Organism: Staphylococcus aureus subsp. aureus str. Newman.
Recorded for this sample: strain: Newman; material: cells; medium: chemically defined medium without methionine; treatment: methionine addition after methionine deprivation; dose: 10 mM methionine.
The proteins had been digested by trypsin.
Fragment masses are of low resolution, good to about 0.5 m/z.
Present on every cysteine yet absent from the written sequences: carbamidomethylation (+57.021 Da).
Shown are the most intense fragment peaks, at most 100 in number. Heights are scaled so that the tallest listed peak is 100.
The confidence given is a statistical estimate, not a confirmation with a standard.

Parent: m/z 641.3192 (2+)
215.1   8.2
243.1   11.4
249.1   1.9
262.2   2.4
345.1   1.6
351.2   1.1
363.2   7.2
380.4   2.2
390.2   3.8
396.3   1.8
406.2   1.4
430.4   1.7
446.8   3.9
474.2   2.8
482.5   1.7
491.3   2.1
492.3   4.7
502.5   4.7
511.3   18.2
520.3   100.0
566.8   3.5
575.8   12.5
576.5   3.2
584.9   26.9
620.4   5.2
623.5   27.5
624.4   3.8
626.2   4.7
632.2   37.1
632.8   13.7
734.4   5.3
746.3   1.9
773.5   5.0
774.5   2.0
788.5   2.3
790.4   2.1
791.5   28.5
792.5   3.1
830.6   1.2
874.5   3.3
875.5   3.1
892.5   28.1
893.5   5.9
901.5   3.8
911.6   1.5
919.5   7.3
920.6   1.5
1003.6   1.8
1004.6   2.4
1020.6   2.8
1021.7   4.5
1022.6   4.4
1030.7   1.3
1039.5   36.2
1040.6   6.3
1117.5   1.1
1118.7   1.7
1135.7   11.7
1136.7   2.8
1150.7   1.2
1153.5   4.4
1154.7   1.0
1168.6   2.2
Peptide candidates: {"IEFTGNKETDK": "99%"}
PTMs: none | Molecular formula: C55H88N14O21 | Mass error: -0.8 ppm | Matched intensity: 74% | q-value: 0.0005 | Protein match: Large ribosomal subunit protein uL13 (rplM, A6QJ60) | Position in protein: 63-73 | Observed mass: 1280.624 Da | Order taken from the database: none
What each peak is:
  215.1 a2
  243.1 b2
  262.2 y2
  363.2 y3
  390.2 b3
  446.8 y8^2
  491.3 b4
  492.3 y4
  520.3 y9^2
  575.8 y10-18^2
  584.9 y10^2
  620.4 y5
  632.2 prec-18^2
  734.4 y6
  790.4 b7
  791.5 y7
  792.5 y7+i
  874.5 y8-18
  892.5 y8
  893.5 y8+i
  901.5 b8-18
  919.5 b8
  920.6 b8+i
  1020.6 b9
  1039.5 y9
  1040.6 y9+i
  1117.5 b10-18
  1135.7 b10
  1136.7 b10+i
  1168.6 y10